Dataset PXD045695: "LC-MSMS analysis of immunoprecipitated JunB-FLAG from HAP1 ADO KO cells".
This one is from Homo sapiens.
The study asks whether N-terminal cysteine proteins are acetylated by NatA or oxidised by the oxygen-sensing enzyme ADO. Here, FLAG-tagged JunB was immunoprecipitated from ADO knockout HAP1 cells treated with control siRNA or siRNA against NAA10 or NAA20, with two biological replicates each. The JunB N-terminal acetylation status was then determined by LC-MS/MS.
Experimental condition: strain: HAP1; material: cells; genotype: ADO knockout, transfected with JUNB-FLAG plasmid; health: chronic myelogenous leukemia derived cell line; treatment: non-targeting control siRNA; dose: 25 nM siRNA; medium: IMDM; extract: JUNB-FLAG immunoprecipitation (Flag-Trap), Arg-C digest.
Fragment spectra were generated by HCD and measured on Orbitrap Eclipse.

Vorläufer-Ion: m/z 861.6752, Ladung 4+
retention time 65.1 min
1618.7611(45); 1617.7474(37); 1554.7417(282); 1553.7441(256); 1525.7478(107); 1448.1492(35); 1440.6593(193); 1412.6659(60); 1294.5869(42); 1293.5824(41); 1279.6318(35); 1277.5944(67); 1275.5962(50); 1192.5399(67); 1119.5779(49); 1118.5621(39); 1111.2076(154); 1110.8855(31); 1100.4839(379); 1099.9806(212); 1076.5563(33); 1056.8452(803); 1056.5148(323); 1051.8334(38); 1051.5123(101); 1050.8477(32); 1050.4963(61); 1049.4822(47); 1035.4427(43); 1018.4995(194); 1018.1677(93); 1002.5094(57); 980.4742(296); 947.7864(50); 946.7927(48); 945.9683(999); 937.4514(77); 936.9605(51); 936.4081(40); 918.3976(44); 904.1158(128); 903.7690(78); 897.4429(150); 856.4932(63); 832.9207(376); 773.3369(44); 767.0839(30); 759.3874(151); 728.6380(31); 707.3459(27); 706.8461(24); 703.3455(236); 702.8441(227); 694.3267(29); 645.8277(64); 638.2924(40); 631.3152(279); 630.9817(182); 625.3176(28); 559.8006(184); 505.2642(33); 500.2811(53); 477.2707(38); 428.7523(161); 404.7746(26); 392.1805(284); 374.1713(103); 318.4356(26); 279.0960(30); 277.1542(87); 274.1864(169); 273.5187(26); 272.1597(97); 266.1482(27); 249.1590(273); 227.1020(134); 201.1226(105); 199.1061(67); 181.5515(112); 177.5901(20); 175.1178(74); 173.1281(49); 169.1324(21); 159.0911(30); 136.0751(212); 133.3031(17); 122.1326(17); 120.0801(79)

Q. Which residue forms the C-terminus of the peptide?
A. Arginine [R].

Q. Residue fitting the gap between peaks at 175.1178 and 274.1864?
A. It works out to 99.0686, which fits valine (V) (residue mass 99.0684).

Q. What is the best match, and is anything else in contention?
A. LYDITEGERESFLPEFINGDFDSIRPEVR
P(correct): 0.99
Other possibilities: -

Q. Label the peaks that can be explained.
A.
945.9683 → y16(2+)
1056.8452 → y27(3+) M+1
832.9207 → y14(2+)
1056.5148 → y27(3+)
980.4742 → y25(3+)
392.1805 → b3
1554.7417 → b13 M+1
631.3152 → y16(3+) M+1
249.1590 → a2
1553.7441 → b13
703.3455 → y12(2+) M+1
702.8441 → y12(2+)
136.0751 → Y immonium
1018.4995 → y26(3+) M+1
1440.6593 → b12
559.8006 → y9(2+)
630.9817 → y16(3+)
274.1864 → y2
428.7523 → y7(2+)
759.3874 → y13(2+)
897.4429 → y15(2+)
227.1020 → int(PE)
1525.7478 → a13
201.1226 → int(SI)
374.1713 → b3-H2O
1018.1677 → y26(3+)
277.1542 → b2
120.0801 → F immonium
937.4514 → y16-NH3(2+)
175.1178 → y1
199.1061 → int(PE-CO)
645.8277 → y11(2+)
856.4932 → y7
1412.6659 → a12
1002.5094 → y17(2+)
500.2811 → y4
936.9605 → y16-H2O(2+)
173.1281 → int(SI-CO)
946.7927 → y24(3+)
1294.5869 → b22(2+)
1293.5824 → b11
638.2924 → b11-H2O(2+)
477.2707 → a4
505.2642 → b4
279.0960 → int(YD)
694.3267 → y12-NH3(2+)

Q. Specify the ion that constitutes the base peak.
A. m/z 945.9683 is y16(2+): the last 16 residues (PEFINGDFDSIRPEVR), charge 2+.

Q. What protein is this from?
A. Thiamine pyrophosphokinase 1 (TPK1, Q9H3S4), residues 52 to 80.

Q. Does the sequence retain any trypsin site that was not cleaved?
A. 1, located after R9.